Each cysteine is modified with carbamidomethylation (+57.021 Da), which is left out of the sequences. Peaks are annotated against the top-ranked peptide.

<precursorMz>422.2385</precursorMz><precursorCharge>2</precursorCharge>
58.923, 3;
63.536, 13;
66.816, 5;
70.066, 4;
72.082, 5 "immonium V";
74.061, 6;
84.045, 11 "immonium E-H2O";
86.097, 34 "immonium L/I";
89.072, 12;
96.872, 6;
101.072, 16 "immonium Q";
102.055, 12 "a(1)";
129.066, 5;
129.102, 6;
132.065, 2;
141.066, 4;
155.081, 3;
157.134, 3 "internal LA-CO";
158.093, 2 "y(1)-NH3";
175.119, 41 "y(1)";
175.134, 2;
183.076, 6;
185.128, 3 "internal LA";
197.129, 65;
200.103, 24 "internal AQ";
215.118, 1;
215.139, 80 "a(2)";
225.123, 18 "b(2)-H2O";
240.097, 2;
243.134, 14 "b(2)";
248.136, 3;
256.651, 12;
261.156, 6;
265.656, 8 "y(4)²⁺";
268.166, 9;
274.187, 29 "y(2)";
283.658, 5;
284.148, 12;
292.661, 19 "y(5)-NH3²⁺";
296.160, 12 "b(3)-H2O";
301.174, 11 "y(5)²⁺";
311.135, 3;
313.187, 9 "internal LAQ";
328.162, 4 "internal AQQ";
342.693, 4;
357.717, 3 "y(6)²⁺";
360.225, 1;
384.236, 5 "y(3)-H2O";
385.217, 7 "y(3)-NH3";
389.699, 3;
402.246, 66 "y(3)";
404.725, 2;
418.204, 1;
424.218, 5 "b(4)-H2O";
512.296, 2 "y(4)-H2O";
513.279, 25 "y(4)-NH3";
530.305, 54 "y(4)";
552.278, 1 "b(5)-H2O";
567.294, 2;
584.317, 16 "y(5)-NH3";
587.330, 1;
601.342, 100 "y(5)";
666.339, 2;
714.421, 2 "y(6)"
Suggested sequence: ELAQQVR, almost certain, 99%
Modifications: none | Molecular formula: C35H62N12O12 | Monoisotopic mass: 842.4610 Da | Bond coverage: 6 of 6 | Observed mass: 842.462 Da | Residues the ladder does not order: none

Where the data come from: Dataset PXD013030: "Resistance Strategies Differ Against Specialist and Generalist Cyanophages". Proteins were proteolysed with trypsin. Instrument: Q Exactive; fragmentation: HCD.